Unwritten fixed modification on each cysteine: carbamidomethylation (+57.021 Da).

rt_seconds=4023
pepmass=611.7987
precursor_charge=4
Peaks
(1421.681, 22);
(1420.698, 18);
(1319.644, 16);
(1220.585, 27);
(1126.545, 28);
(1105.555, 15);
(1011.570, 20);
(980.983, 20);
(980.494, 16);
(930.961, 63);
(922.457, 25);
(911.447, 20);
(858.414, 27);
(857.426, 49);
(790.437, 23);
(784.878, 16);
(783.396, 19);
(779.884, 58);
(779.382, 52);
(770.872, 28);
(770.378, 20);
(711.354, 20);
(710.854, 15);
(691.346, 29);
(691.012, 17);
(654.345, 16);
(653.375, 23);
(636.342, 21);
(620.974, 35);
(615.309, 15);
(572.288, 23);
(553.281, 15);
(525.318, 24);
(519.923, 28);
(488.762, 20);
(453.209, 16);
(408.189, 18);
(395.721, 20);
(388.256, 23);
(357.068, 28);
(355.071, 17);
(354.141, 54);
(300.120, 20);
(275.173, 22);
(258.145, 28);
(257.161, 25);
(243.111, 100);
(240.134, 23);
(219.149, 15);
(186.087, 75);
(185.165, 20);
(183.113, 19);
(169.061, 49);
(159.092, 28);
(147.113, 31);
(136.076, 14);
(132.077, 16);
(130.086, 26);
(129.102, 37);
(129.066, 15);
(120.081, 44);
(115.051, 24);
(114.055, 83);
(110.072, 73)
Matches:
  (ac)-AEGGQVFGVHTVDEWHQHLQK (confidence 0.99)
Formula: C109H158N32O33
Calculated monoisotopic mass: 2443.1669 Da
Precursor error: -0.5 ppm
Backbone bonds with an ion: 17 of 20
Protein match: Thioredoxin (LOC101245904, A0A3Q7F755)
Location: 2-22
Protein's organism: Solanum lycopersicum
Neutral mass: 2443.166 Da
Residues whose order the peaks leave open: E2-G3, G4-Q5, G8-V9
Fragment ions:
147.113  y1+ +K
275.173  y2+ +Q
388.256  y3+ +L
525.318  y4+ +H
653.375  y5+ +Q
790.437  y6+ +H
395.721  y6++
488.762  y7++ +W
1105.555  y8+ +E
553.281  y8++
1220.585  y9+ +D
1319.644  y10+ +V
1420.698  y11+ +T
710.854  y11++
779.382  y12++ +H
519.923  y12+++
857.426  y14++ +GV
930.961  y15++ +F
620.974  y15+++
980.494  y16++ +V
114.055  b1+ +(ac)-A
300.120  b3+ +EG
129.102  y1-H2O+
130.086  y1-NH3+
257.161  y2-H2O+
258.145  y2-NH3+
636.342  y5-NH3+
770.378  y12-H2O++
770.872  y12-NH3++
922.457  y15-NH3++
115.051  int GG
186.087  int GQ
243.111  int GGQ
453.209  int HTVD
110.072  imm H
120.081  imm F
159.092  imm W
711.354  y11++ isotope
779.884  y12++ isotope

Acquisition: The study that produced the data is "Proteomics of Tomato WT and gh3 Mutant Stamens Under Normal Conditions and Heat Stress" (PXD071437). Derived from Solanum lycopersicum. Experimental condition: strain: Micro-Tom; material: stamens from 10 mm floral buds. Peptides were generated by digestion with trypsin. Instrument: Q Exactive.